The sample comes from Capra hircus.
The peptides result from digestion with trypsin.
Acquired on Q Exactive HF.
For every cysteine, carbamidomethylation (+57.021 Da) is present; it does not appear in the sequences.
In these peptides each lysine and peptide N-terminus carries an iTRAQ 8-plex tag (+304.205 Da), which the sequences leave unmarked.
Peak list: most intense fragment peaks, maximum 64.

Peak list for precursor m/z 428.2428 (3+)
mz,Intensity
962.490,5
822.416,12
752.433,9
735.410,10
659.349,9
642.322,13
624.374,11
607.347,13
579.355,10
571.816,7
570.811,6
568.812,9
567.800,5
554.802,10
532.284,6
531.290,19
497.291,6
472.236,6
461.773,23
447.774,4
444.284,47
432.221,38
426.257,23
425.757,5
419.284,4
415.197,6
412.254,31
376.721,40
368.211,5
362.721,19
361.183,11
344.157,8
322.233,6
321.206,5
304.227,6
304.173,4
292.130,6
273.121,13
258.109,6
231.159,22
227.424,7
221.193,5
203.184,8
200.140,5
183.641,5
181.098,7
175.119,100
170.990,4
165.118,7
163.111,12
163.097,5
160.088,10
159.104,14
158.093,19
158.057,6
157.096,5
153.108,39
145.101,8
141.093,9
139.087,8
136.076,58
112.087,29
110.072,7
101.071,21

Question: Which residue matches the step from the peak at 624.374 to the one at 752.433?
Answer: The interval measures 128.059 and matches glutamine (Q), residue mass 128.059.

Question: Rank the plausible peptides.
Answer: RYQVAADR
Assignment confidence: very high

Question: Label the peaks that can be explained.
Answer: 175.119: y1, 136.076: immonium Y, 376.721: b3(2+), 432.221: y4, 112.087: immonium R-NH3, 426.257: b4(2+), 461.773: b5(2+), 231.159: b1(2+), 101.071: immonium Q, 158.093: y1-NH3, 531.290: y5, 642.322: y6-NH3, 273.121: y2-NH3, 607.347: b2-NH3, 822.416: y7, 624.374: b2, 361.183: y3, 735.410: b3-NH3, 554.802: b7(2+), 659.349: y6, 752.433: b3, 344.157: y3-NH3, 181.098: y3(2+), 258.109: int AAD, 497.291: b6(2+), 292.130: int YQ, 415.197: y4-NH3, 368.211: b3-NH3(2+), 304.173: b2-NH3(2+)

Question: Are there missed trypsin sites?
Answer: 1, located after R1.

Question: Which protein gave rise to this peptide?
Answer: m7GpppX diphosphatase (A0A8C2RBB8), residues 295 to 302; the same sequence is also encoded elsewhere (other genes: 2).

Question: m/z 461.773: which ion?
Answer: m/z 461.773 is assigned as b5(2+), that is, the first 5 residues (RYQVA), charge 2+.